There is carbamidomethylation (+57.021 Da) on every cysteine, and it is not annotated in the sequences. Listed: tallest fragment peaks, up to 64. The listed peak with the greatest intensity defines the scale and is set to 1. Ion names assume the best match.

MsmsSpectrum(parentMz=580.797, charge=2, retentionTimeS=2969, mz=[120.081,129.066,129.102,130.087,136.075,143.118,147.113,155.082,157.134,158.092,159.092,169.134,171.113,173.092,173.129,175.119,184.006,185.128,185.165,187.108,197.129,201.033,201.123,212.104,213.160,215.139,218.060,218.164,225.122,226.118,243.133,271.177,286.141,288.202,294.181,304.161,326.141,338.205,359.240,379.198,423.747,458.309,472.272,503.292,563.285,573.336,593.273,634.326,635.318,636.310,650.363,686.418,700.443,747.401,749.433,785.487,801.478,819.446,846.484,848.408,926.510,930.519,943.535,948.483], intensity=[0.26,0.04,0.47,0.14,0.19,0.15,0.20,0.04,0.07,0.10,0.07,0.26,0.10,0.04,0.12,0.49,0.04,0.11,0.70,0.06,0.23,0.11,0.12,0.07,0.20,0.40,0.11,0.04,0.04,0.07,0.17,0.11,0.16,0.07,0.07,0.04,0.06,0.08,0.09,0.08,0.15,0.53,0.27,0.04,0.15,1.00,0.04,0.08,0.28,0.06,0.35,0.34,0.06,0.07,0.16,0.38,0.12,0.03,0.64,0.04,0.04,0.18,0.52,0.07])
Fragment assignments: y1 (175.12) | y2 (288.20) | y4 (503.29) | y5 (650.36) | y6 (749.43) | y7 (846.48) | y7^2 (423.75) | y8 (943.54) | y8^2 (472.27) | b2 (218.06) | y1-NH3 (158.09) | y2-NH3 (271.18) | y8-NH3 (926.51) | PPV internal (294.18) | imm(F) (120.08)
Assignment: GCPPVFNTLR [firm, 99%]
PTMs: only the fixed ones
Molecular formula: C51H81N15O14S
Theoretical neutral mass: 1159.5808 Da
Matched intensity: 29%
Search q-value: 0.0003
Protein: N-alpha-acetyltransferase 15, NatA auxiliary subunit (Naa15, Q80UM3)
Residues: 321-330
Observed mass: 1159.579 Da
Residues whose order the peaks leave open: G1-C2, N7-T8

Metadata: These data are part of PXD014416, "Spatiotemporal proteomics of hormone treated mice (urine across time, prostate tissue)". Species sampled: Mus musculus. The sample: material: prostate; treatment: untreated; time: 8 weeks. enzyme=trypsin. Run on Q Exactive, fragmented with HCD.